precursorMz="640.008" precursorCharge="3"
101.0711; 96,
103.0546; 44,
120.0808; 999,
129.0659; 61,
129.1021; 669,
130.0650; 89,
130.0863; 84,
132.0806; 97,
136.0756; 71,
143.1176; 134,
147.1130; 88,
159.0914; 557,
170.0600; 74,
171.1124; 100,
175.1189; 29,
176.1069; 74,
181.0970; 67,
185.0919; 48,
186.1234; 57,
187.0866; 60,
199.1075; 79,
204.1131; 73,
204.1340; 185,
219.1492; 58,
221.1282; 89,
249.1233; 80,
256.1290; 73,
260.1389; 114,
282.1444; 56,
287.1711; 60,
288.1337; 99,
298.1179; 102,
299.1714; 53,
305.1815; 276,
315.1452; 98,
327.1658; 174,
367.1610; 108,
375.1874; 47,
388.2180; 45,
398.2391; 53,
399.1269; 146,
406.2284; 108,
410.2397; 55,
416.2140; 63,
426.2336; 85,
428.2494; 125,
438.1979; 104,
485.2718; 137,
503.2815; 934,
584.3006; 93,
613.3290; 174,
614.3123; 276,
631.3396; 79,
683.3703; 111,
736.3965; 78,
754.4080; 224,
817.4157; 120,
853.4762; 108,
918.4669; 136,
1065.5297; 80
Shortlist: {"GLKEPTGAVFTWQPTTGK": "99%"}
Modified residues: none
Molecular formula: C88H136N22O26
Theoretical neutral mass: 1916.9996 Da
Matched intensity: 82%
Neutral mass: 1917.002 Da
Residues whose order the peaks leave open: G1-L2, K3-E4, P5-G7
Annotation:
m/z 120.0808: immonium F
m/z 503.2815: y5
m/z 129.1021: y1-H2O
m/z 159.0914: immonium W
m/z 305.1815: y3
m/z 614.3123: y6-NH3
m/z 754.4080: b8
m/z 204.1340: y2
m/z 613.3290: y6-H2O
m/z 327.1658: internal-QPT
m/z 485.2718: y5-H2O
m/z 918.4669: y8
m/z 143.1176: a2
m/z 428.2494: b4
m/z 817.4157: y7
m/z 260.1389: internal-TW-CO
m/z 683.3703: b7
m/z 406.2284: y4
m/z 853.4762: b9
m/z 171.1124: b2
m/z 288.1337: internal-TW
m/z 315.1452: internal-WQ
m/z 101.0711: immonium Q
m/z 221.1282: internal-FT-CO
m/z 147.1130: y1
m/z 426.2336: internal-PTGAV
m/z 130.0863: y1-NH3
m/z 249.1233: internal-FT
m/z 1065.5297: y9
m/z 199.1075: internal-PT
m/z 631.3396: y6
m/z 736.3965: b8-H2O
m/z 256.1290: internal-PTG
m/z 181.0970: internal-PT-H2O
m/z 129.0659: internal-GA
m/z 287.1711: y3-H2O
m/z 186.1234: y2-H2O
m/z 410.2397: b4-H2O
m/z 388.2180: y4-H2O

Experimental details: Derived from Rattus norvegicus. The sample: method: nanoLC-MS/MS, data-dependent acquisition, label-free. The proteins underwent trypsin digestion.